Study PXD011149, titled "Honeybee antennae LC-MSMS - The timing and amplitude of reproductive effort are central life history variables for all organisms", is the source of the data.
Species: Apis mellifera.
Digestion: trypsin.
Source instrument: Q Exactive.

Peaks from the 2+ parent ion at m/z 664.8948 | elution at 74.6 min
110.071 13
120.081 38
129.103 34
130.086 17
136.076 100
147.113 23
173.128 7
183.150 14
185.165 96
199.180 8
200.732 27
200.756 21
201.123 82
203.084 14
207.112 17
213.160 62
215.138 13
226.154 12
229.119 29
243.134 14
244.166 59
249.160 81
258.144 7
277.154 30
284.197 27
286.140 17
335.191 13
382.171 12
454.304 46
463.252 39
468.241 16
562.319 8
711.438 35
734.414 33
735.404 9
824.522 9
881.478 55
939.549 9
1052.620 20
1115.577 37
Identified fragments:
y1-H2O: 129.103
y1-NH3: 130.086
Imm-Y: 136.076
y1: 147.113
y2-H2O: 226.154
y2: 244.166
a2: 249.160
internal GTV: 258.144
b2: 277.154
internal DIG: 286.140
y4: 454.304
y7: 711.438
y8: 824.522
y9: 939.549
Best match: YLIDIGTVPIPK
Conf.: 99%
Other candidates: none found
Calculated mass: 1327.7751 Da
Explained intensity: 40%
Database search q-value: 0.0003
From protein: tRNA (guanine(26)-N(2))-dimethyltransferase (LOC552018, A0A7M7GNJ2)
Organism: Apis mellifera
Measured neutral mass: 1327.775 Da
Order taken from the database: Y1-L2, G6-V8, P9-I10
Likely co-fragmented peptide: VIAYFATVGASTK (2+), giving b2 213.160, b3 284.197, y3 335.191, y5 463.252, y6 562.319, y11 1115.577